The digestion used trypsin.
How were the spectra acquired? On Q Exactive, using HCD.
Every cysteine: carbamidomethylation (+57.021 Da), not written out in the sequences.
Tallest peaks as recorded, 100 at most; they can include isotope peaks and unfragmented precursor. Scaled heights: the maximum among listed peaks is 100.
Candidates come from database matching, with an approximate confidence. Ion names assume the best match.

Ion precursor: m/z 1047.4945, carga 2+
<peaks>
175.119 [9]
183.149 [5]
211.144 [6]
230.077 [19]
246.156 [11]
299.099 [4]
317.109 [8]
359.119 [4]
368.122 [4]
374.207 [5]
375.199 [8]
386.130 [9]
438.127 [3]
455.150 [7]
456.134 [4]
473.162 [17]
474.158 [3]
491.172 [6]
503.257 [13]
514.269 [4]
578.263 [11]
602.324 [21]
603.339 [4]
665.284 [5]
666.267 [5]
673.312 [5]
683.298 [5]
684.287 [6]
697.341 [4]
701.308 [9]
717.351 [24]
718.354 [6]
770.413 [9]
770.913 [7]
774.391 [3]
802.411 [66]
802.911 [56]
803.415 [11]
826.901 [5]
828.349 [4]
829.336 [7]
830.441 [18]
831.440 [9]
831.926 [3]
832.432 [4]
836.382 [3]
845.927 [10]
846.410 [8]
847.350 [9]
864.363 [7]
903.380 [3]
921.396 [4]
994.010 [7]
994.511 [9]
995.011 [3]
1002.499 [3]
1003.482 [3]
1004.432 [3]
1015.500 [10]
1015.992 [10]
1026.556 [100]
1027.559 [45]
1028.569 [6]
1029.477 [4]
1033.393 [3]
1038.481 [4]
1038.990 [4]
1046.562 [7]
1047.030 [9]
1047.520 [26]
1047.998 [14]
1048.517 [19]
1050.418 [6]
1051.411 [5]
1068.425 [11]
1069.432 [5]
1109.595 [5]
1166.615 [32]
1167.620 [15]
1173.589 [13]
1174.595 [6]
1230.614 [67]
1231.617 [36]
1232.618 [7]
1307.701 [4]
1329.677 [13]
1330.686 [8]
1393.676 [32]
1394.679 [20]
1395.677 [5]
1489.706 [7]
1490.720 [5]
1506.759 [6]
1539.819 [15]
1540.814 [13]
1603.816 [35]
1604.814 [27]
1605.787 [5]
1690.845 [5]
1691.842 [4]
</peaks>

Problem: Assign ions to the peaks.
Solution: y(1) (175.119); y(2) (246.156); y(3) (375.199); y(4) (503.257); y(5) (602.324); y(6) (717.351); y(7) (830.441); y(9) (1026.556); y(10) (1173.589); y(11) (1230.614); y(12) (1393.676); y(12)^2+ (697.341); y(13) (1506.759); y(14) (1603.816); y(14)^2+ (802.411); y(15) (1690.845); y(15)^2+ (845.927); b(2) (230.077); b(3) (317.109); b(5) (491.172); b(7) (701.308); b(9) (921.396); b(10) (1068.425); y(10)-CH4SO (1109.595); y(11)-CH4SO (1166.615); y(12)-CH4SO (1329.677); y(14)-CH4SO (1539.819); y(14)-CH4SO^2+ (770.413); b(3)-H2O (299.099); b(4)-H2O (386.130); b(5)-H2O (473.162); b(7)-H2O (683.298); b(7)-NH3 (684.287); b(8)-NH3 (847.350); b(9)-H2O (903.380); b(10)-CH4SO (1004.432); b(10)-H2O (1050.418); a(7) (673.312); precursor-CH4SO^2+ (1015.500); precursor-H2O^2+ (1038.481); internal-PL-CO (183.149); internal-PL (211.144); internal-PLY (374.207); internal-PLYGM[+15.9949] (578.263); y(6) iso1 (718.354); y(14)-CH4SO^2+ iso1 (770.913); y(14)^2+ iso1 (802.911); y(14)^2+ iso2 (803.415); y(7) iso1 (831.440); y(9) iso1 (1027.559); y(9) iso2 (1028.569); precursor-H2O^2+ iso1 (1038.990); b(10) iso1 (1069.432); y(11)-CH4SO iso1 (1167.620); y(10) iso1 (1174.595); y(11) iso1 (1231.617); y(11) iso2 (1232.618); y(12)-CH4SO iso1 (1330.686); y(12) iso1 (1394.679); y(12) iso2 (1395.677); y(14)-CH4SO iso1 (1540.814); y(14) iso1 (1604.814); y(15) iso1 (1691.842)

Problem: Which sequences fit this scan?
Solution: NDSSSPLYGM[+15.9949]PVLDVQEAR
How sure: high
Next best: nothing close

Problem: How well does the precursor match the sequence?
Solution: The calculated value is m/z 1047.4940, and the resulting error is +0.4 ppm.

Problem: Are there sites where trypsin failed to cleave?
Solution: None were missed.

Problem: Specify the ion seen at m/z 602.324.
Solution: Identity of m/z 602.324: y(5) - the last 5 residues (VQEAR), charge 1+.